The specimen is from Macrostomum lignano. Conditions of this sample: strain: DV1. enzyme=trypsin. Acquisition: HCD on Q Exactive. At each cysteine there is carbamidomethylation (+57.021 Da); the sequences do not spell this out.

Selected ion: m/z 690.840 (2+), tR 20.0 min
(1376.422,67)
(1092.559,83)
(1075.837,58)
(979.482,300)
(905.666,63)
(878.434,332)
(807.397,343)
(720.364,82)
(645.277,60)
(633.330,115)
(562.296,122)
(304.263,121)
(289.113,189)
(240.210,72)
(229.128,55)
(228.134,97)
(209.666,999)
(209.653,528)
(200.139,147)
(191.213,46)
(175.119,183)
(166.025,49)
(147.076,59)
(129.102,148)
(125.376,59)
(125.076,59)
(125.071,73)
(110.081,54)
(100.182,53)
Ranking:
  SSNLTASSASASAAR (confidence 0.99)
Formula: C53H93N19O24 | Calculated mass: 1379.6641 Da | Share of listed intensity explained: 46% | Bond coverage: 8 of 14 | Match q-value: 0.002 | Observed mass: 1379.665 Da | Specificity: one end was not made by the enzyme
Labelled peaks:
175.119 → y1 +R
562.296 → y6
633.330 → y7 +A
720.364 → y8 +S
807.397 → y9 +S
878.434 → y10 +A
979.482 → y11 +T
1092.559 → y12 +L
289.113 → b3 +SSN
229.128 → y2-NH3
147.076 → a2
200.139 → NL-CO internal
228.134 → NL internal